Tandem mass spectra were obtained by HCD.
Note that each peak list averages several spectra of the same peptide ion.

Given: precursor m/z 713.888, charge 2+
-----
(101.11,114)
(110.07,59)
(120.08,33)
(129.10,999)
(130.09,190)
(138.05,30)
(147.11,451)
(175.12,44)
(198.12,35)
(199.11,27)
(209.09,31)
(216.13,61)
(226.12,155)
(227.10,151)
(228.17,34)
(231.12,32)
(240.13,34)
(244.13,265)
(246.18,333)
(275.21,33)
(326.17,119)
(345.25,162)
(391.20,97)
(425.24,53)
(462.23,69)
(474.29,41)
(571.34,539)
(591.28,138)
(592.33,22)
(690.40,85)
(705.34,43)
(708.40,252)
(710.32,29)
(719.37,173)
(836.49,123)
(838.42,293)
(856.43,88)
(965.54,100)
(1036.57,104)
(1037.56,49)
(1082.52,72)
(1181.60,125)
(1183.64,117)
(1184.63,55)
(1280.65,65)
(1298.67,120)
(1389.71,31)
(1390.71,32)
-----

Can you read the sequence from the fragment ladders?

The precursor ion at m/z 713.888 carries charge 2+, so its neutral mass is 1425.761 Da.

Stepping through the y ions from the C-terminus, beginning from water plus a proton (19.018):
y1 147.11: +128.09 = K
y2 246.18: +99.07 = V
y3 345.25: +99.07 = V
y4 474.29: +129.04 = E
y5 571.34: +97.05 = P
y6 708.40: +137.06 = H
y7 836.49: +128.09 = K
y8 965.54: +129.05 = E
y9 1036.57: +71.03 = A
y10 1183.64: +147.07 = F
y11 1298.67: +115.03 = D
From the end of the y ladder to the whole peptide (MH+): 128.10 = K

We read the b series from the N-terminus, starting from a proton (1.007):
b2 244.13: +243.12 = perhaps D + K, or R + S (order unknown)
b3 391.20: +147.07 = F
b4 462.23: +71.03 = A
b5 591.28: +129.05 = E
b6 719.37: +128.09 = K
b7 856.43: +137.06 = H
b9 1082.52: +226.09 = perhaps E + P (order unknown)
b10 1181.60: +99.08 = V
b11 1280.65: +99.05 = V
Mass difference, last b ion to MH+ minus H2O: 128.11 = K

KDFAEKHPEVVK matches; calculated mass 1425.762 Da.

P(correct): 0.99
Peaks accounted for: 101.11 a1, 110.07 immonium H, 120.08 immonium F, 129.10 y1-18, 130.09 y1-17, 147.11 y1, 216.13 a2, 226.12 b2-18, 227.10 b2-17, 228.17 y2-18, 244.13 b2, 246.18 y2, 326.17 internal PEV, 345.25 y3, 391.20 b3, 425.24 internal PEVV, 462.23 b4, 474.29 y4, 571.34 y5, 591.28 b5, 592.33 y10^2, 690.40 y6-18, 708.40 y6, 719.37 b6, 836.49 y7, 838.42 b7-18, 856.43 b7, 965.54 y8, 1036.57 y9, 1037.56 y9 iso1, 1082.52 b9, 1181.60 b10, 1183.64 y10, 1184.63 y10 iso1, 1280.65 b11, 1298.67 y11